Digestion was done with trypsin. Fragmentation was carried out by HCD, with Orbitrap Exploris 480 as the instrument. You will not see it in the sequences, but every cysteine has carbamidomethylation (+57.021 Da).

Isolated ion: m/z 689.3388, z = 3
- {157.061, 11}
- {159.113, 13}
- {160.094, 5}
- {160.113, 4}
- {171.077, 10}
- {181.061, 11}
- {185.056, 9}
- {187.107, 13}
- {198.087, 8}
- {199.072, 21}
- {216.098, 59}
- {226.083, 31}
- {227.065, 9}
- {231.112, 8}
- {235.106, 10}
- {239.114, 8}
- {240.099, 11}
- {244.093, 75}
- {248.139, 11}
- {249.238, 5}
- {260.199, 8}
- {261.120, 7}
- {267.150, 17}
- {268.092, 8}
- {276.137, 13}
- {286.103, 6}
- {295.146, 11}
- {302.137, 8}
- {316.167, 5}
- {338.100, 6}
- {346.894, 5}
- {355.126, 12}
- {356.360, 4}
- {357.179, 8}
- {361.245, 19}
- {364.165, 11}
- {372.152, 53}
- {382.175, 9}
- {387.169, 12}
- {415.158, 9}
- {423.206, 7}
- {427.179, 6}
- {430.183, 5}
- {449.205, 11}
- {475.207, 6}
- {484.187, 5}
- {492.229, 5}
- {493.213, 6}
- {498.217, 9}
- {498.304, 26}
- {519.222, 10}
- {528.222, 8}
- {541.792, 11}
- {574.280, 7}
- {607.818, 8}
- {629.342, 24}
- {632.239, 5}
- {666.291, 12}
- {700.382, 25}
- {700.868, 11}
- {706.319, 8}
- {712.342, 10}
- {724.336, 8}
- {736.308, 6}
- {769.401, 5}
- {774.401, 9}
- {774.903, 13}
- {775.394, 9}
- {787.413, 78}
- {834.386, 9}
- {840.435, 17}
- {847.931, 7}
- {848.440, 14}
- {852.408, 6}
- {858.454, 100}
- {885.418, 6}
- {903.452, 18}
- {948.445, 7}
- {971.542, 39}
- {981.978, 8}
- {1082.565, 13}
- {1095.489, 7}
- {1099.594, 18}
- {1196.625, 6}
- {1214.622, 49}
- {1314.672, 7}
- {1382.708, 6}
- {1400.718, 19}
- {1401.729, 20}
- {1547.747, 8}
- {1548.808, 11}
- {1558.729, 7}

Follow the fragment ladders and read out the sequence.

Precursor neutral mass is 2064.995 Da (m/z 689.3388, charge state 3+).

y-ion series, C-terminus onward, starting at 19.018 (water plus a proton):
y2 260.199: +241.181 = tentatively K + L/I, order unknown
y3 361.245: +101.046 = T
y4 498.304: +137.059 = H
y5 629.342: +131.038 = M
y6 700.382: +71.040 = A
y7 787.413: +87.031 = S
y8 858.454: +71.041 = A
y9 971.542: +113.088 = L/I
y10 1099.594: +128.052 = Q
y11 1214.622: +115.028 = D
y ion 1400.718: +186.096 = tentatively W, or S + V, order unknown
From the final y ion to the full peptide (MH+): 665.28 = a stretch of undetermined residues

b series | from N-terminus | start H+ (1.007):
b2 244.093: +243.086 = tentatively D + Q, or E + N, or G + W, order unknown
b3 372.152: +128.059 = Q
b4 519.222: +147.070 = F
b5 666.291: +147.069 = F
b ion 1095.489: +429.198 = a stretch of undetermined residues

Partial sequence: <gap 243.086>QFF<gap 186.096>DQLASAMHT<gap 241.181>. L stands for leucine or isoleucine, which have the same mass.

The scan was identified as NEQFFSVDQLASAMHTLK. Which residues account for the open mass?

243.086 Da is NE, whose residues add up to 243.086.
186.096 Da is SV, whose residues add up to 186.100.
241.181 Da is LK, whose residues add up to 241.179.
Peptide mass: 2064.994 Da (calculated).

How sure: 99%
Fragment ions: [(858.454, "y8"), (787.413, "y7"), (244.093, "b2"), (216.098, "a2"), (372.152, "b3"), (1214.622, "y11"), (971.542, "y9"), (226.083, "b2-H2O"), (498.304, "y4"), (700.382, "y6"), (629.342, "y5"), (1401.729, "y13 isotope"), (1400.718, "y13"), (361.245, "y3"), (1099.594, "y10"), (903.452, "y16-NH3^2+"), (840.435, "y8-H2O"), (267.150, "int(FF-CO)"), (159.113, "int(SV-CO)"), (187.107, "int(SV)"), (774.903, "y14^2+ isotope"), (1082.565, "y10-NH3"), (276.137, "int(QF)"), (355.126, "b3-NH3"), (666.291, "b5"), (364.165, "int(FFS-H2O)"), (449.205, "int(FSVD)"), (700.868, "y13^2+"), (295.146, "int(FF)"), (248.139, "int(QF-CO)"), (541.792, "y10-NH3^2+"), (519.222, "b4"), (235.106, "int(FS)"), (834.386, "b7-H2O"), (382.175, "int(FFS)"), (774.401, "y14^2+"), (227.065, "b2-NH3"), (607.818, "y11^2+"), (302.137, "int(SVD)"), (357.179, "int(DQL)"), (239.114, "int(HT)"), (260.199, "y2"), (423.206, "int(QFF)"), (1095.489, "b9"), (847.931, "y15^2+"), (1196.625, "y11-H2O"), (1382.708, "y13-H2O"), (427.179, "int(SAMH)"), (769.401, "y7-H2O")]